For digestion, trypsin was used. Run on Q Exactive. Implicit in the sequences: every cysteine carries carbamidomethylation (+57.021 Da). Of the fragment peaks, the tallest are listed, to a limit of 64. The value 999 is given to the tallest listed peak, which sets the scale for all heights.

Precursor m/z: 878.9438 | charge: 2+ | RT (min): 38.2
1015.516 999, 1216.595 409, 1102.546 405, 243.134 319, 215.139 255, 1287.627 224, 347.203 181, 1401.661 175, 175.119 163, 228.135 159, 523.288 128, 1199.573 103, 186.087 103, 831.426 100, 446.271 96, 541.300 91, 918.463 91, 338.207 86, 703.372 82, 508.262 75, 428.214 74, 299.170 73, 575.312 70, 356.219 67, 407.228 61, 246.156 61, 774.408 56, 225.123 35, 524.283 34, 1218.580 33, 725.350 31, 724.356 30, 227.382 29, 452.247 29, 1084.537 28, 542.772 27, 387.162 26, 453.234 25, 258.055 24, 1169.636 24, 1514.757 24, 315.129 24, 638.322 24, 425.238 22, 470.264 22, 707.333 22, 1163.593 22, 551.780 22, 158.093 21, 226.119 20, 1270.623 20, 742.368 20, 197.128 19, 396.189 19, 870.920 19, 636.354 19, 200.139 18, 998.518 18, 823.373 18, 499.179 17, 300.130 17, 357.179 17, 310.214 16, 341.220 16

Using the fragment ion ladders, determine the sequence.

The precursor's neutral mass is 1755.873 Da, given m/z 878.9438 and charge 2+.

Starting from water plus a proton (19.018), the y series reads from the C-terminus:
y1 175.119: +156.101 = R
y2 246.156: +71.037 = A
y3 347.203: +101.047 = T
y4 446.271: +99.068 = V
y5 575.312: +129.041 = E
y6 703.372: +128.060 = Q
y7 774.408: +71.036 = A
y8 831.426: +57.018 = G
y9 918.463: +87.037 = S
y10 1015.516: +97.053 = P
y11 1102.546: +87.030 = S
y12 1216.595: +114.049 = N
y13 1287.627: +71.032 = A
y14 1401.661: +114.034 = N
y15 1514.757: +113.096 = L/I
Final y -> MH+: 242.12 = a gap that fits E + L/I, or K + N (order open)

b ions: N-terminus first, starting mass one proton (1.007):
b2 243.134: +242.127 = a gap that fits E + L/I, or K + N (order open)
b3 356.219: +113.085 = L/I
b4 470.264: +114.045 = N
b5 541.300: +71.036 = A
b7 742.368: +201.068 = a gap that fits N + S (order open)

Reading, N- to C-terminus: [gap 242.127]LNANSPSGAQEVTAR (unresolved stretches are given as masses). Each L may be isoleucine.

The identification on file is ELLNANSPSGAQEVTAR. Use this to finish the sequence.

The gap of 242.127 is EL, calculated 242.127.
The peptide's calculated mass is 1755.875 Da.

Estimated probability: 99%
Interpreted peaks:
y1: 175.119
y2: 246.156
y3: 347.203
y4: 446.271
y5: 575.312
y6: 703.372
y7: 774.408
y8: 831.426
y9: 918.463
y10: 1015.516
y10++: 508.262
y11: 1102.546
y11++: 551.780
y12: 1216.595
y13: 1287.627
y14: 1401.661
y15: 1514.757
b2: 243.134
b3: 356.219
b4: 470.264
b5: 541.300
b7: 742.368
y1-NH3: 158.093
y11-H2O: 1084.537
y11-H2O++: 542.772
y12-NH3: 1199.573
b2-H2O: 225.123
b3-H2O: 338.207
b4-H2O: 452.247
b4-NH3: 453.234
b5-H2O: 523.288
b6-NH3: 638.322
b7-H2O: 724.356
b7-NH3: 725.350
a2: 215.139
int NA: 186.087
int LN-CO: 200.139
int LN: 228.135
int LNA: 299.170
int NAN: 300.130
int LLN: 341.220
int QEV: 357.179
int NANS: 387.162
int AQEV: 428.214